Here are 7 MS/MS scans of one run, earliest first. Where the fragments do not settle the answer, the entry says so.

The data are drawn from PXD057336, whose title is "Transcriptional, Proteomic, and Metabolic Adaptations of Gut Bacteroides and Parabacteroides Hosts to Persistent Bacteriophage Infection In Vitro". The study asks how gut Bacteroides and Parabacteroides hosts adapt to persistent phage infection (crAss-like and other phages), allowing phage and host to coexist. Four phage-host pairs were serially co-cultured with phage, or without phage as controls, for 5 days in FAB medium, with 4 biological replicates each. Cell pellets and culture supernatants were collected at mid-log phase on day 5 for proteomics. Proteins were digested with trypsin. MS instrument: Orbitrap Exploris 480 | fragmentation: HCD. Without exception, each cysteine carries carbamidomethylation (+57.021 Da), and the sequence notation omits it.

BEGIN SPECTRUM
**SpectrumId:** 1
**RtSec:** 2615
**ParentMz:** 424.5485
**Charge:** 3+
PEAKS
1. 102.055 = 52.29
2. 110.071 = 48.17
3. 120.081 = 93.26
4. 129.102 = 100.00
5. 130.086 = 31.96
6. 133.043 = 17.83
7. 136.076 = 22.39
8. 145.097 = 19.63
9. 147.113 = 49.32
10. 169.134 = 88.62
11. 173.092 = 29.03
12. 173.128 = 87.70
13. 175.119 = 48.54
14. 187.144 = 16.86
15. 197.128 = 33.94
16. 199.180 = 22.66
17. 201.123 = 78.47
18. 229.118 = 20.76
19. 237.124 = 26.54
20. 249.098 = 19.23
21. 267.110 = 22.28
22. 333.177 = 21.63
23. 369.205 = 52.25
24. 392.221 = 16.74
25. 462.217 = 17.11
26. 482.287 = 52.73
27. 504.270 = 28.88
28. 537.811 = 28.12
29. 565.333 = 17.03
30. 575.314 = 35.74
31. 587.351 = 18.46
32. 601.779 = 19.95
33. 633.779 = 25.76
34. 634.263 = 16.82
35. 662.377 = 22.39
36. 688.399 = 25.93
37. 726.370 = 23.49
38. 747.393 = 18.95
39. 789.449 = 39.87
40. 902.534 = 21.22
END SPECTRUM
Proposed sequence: TYM[+15.9949]IDKTVER, 90%
Formula: C54H90N14O19S; Precursor mass error: +0.7 ppm; Intensity explained: 14%; Order not shown by the fragments: T1-I4, D5-K6, T7-E9
Peak identities: 102.055 is immonium E, 136.076 is immonium Y, 175.119 is y1, 237.124 is a2, 504.270 is y4, 747.393 is y6

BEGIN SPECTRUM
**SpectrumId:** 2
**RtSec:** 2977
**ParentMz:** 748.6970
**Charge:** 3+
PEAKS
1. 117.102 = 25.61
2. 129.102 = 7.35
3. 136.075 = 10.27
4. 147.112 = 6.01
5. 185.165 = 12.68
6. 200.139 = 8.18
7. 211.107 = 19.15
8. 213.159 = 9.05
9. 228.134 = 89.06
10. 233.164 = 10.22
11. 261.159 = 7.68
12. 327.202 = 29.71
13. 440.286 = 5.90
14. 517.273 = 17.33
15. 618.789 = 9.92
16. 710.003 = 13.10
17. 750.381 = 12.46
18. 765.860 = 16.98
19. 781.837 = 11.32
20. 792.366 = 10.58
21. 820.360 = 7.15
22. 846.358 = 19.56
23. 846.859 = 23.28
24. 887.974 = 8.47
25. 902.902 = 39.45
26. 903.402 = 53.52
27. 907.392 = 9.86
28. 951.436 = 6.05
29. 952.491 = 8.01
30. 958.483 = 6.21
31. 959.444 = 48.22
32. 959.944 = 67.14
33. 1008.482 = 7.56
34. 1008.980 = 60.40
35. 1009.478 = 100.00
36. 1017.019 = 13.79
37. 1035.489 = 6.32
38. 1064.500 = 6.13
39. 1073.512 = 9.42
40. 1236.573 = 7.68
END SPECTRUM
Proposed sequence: VQVILECTEHKDSGMPGTSR, 90%
Formula: C92H154N28O33S2; Precursor mass error: +0.8 ppm; Intensity explained: 77%; Order not shown by the fragments: V1-Q2, C7-H10, S13-M15, P16-R20
Peak identities: 185.165 is internal VI-CO, 200.139 is a2, 211.107 is b2-NH3, 213.159 is internal VI, 228.134 is b2, 327.202 is b3, 440.286 is b4, 517.273 is y5, 781.837 is y14++, 792.366 is y8, 846.358 is y15++, 846.859 is y15++ iso1, 902.902 is y16++, 903.402 is y16++ iso1, 907.392 is y9, 959.444 is y17++, 959.944 is y17++ iso1, 1008.980 is y18++, 1009.478 is y18++ iso1, 1035.489 is y10, 1064.500 is y19-NH3++

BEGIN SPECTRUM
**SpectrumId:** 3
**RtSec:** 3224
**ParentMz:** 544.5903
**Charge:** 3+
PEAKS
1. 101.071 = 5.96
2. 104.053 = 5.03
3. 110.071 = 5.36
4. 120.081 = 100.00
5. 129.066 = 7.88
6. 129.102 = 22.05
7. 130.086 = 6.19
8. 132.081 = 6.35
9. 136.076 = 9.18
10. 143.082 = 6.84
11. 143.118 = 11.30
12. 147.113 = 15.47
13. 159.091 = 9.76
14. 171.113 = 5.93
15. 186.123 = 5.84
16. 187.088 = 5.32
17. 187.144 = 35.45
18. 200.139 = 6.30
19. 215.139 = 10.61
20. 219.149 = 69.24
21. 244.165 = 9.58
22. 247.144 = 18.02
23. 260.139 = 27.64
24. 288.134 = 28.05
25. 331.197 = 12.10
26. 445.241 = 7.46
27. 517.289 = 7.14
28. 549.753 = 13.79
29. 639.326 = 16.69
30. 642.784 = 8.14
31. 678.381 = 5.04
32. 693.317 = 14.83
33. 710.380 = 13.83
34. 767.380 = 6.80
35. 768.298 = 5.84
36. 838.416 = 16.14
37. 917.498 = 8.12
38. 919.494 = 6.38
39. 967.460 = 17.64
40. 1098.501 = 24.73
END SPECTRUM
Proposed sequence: FVTWMEAQGHNPSK, 99%
Formula: C73H106N20O21S; Precursor mass error: -4.4 ppm; Intensity explained: 72%; Order not shown by the fragments: F1-V2, T3-W4, G9-H10, P12-S13
Peak identities: 101.071 is immonium Q, 104.053 is immonium M, 110.071 is immonium H, 120.081 is immonium F, 129.102 is y1-H2O, 130.086 is y1-NH3, 147.113 is y1, 159.091 is immonium W, 219.149 is a2, 247.144 is b2, 260.139 is internal TW-CO, 288.134 is internal TW, 331.197 is y3, 445.241 is y4, 549.753 is y10++, 639.326 is y6, 693.317 is y12++, 767.380 is y7, 838.416 is y8, 967.460 is y9, 1098.501 is y10

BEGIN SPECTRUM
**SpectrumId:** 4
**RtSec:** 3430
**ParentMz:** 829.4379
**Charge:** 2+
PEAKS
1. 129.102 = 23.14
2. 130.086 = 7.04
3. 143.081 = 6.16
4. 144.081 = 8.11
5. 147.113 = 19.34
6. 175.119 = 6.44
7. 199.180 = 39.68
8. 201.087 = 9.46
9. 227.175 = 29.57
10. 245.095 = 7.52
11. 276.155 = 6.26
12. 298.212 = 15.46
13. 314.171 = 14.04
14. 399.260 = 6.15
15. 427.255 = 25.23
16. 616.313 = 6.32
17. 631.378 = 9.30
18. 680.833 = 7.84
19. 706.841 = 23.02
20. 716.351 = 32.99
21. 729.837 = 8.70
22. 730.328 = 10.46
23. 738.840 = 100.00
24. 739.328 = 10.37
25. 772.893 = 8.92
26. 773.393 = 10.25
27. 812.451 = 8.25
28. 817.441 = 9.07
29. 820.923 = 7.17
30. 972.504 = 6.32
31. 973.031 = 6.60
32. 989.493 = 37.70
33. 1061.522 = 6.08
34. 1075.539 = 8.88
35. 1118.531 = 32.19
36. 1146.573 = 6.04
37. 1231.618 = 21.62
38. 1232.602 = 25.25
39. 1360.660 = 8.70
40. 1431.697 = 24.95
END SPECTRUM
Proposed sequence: IIAELEGDADKNLEK, 99%
Formula: C71H120N18O27; Precursor mass error: +2.5 ppm; Intensity explained: 62%; Order not shown by the fragments: G7-D8, A9-D10, K11-L13
Peak identities: 129.102 is y1-H2O, 130.086 is y1-NH3, 147.113 is y1, 199.180 is a2, 201.087 is internal AE, 227.175 is b2, 276.155 is y2, 298.212 is b3, 314.171 is internal IAE, 399.260 is a4, 427.255 is b4, 616.313 is y11++, 631.378 is y5, 680.833 is y12++, 716.351 is y13++, 772.893 is y14++, 773.393 is y14++ iso1, 817.441 is y7, 820.923 is precursor-NH3++, 989.493 is y9, 1118.531 is y10, 1231.618 is y11, 1360.660 is y12, 1431.697 is y13

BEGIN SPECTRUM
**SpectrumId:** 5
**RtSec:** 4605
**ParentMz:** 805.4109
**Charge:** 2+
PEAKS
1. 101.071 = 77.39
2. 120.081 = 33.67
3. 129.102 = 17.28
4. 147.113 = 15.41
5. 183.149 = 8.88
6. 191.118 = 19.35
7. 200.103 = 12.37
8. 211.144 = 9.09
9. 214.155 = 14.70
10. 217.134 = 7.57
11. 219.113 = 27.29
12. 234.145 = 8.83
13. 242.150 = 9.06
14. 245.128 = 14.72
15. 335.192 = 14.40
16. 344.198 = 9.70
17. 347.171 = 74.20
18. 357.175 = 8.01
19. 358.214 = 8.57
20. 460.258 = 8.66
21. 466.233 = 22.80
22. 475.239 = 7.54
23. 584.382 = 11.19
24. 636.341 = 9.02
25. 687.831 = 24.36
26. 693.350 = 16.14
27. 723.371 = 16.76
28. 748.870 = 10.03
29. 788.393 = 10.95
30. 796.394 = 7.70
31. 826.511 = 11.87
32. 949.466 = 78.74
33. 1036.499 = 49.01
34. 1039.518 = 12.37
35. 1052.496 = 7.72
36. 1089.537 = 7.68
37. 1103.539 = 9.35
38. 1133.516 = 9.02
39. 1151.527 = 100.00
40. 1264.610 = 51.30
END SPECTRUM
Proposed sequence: IPFVTAAM[+15.9949]DTVTEAK, 90%
Formula: C71H116N16O24S; Precursor mass error: +0.2 ppm; Intensity explained: 14%; Order not shown by the fragments: V4-T5, A6-A14
Peak identities: 120.081 is immonium F, 129.102 is y1-H2O, 147.113 is y1, 183.149 is a2, 211.144 is b2, 358.214 is b3, 748.870 is y14++, 1052.496 is y10, 1089.537 is y11-CH4SO
Another precursor seems to contribute: FAQIDSPESGIMTSK, charge 2, m/z 805.89; its peaks: 219.113 is b2, 234.145 is y2, 335.192 is y3, 347.171 is b3, 460.258 is b4, 466.233 is y4, 636.341 is y6, 723.371 is y7, 949.466 is y9, 1036.499 is y10, 1151.527 is y11, 1264.610 is y12

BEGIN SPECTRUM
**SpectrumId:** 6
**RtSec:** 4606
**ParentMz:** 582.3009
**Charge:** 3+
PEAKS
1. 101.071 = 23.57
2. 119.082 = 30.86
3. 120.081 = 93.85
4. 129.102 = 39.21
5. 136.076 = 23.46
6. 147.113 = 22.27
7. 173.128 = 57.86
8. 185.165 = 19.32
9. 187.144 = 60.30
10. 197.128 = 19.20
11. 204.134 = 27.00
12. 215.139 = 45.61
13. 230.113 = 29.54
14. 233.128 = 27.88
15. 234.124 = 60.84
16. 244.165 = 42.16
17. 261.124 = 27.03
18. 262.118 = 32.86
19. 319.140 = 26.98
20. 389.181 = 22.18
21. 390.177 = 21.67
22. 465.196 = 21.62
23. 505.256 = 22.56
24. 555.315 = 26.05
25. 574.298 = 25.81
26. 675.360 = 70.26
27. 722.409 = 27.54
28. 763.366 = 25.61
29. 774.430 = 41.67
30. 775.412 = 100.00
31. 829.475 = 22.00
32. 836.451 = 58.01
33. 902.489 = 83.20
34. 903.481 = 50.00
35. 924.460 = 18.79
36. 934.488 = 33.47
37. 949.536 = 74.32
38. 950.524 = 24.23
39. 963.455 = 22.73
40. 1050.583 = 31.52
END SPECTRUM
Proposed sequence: [-17.0265]-QEASIHISNLNPVDPK, 45%; or [-17.0265]-QEASIHLSNLNPVDPK, 45%
The sequence fits with Ile and with Leu.
Peak identities under the best match: 101.071 is immonium Q, 129.102 is y1-H2O, 147.113 is y1, 244.165 is y2, 555.315 is y5, 963.455 is b9
Another precursor seems to contribute: LTLNYEIIGK, charge 2, m/z 582.34; its peaks: 204.134 is y2, 215.139 is b2, 722.409 is y6, 836.451 is y7, 949.536 is y8, 1050.583 is y9

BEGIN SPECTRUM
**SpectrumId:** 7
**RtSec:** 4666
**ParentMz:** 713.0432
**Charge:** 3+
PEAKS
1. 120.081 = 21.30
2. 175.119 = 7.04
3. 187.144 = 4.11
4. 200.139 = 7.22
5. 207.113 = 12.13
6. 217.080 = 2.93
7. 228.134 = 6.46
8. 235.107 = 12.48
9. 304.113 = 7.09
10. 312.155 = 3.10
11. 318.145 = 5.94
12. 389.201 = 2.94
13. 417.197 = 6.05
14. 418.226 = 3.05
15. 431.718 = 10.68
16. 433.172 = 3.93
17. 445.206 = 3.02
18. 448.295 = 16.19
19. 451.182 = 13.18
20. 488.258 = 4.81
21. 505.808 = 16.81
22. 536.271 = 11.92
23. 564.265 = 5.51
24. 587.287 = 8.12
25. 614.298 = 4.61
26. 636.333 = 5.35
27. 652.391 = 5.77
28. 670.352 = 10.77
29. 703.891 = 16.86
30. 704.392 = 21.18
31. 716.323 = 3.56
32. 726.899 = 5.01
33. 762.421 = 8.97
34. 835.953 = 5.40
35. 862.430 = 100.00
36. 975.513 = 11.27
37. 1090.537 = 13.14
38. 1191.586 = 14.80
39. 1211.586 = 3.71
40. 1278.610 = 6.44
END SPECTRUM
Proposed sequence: [-17.0265]-QQLNFALPEGASIKPNDRR, 90%
Formula: C93H149N29O29; Precursor mass error: +0.1 ppm; Intensity explained: 15%; Order not shown by the fragments: Q1-N4, P8-R18
Peak identities: 120.081 is immonium F, 175.119 is y1, 614.298 is b5, 670.352 is y12++, 726.899 is y13++, 762.421 is y14++, 835.953 is y15++
Another precursor seems to contribute: FSTDLPEFAAAEK, charge 2, m/z 713.35; its peaks: 235.107 is b2, 451.182 is b4, 564.265 is b5, 636.333 is y6, 862.430 is y8, 975.513 is y9, 1090.537 is y10, 1191.586 is y11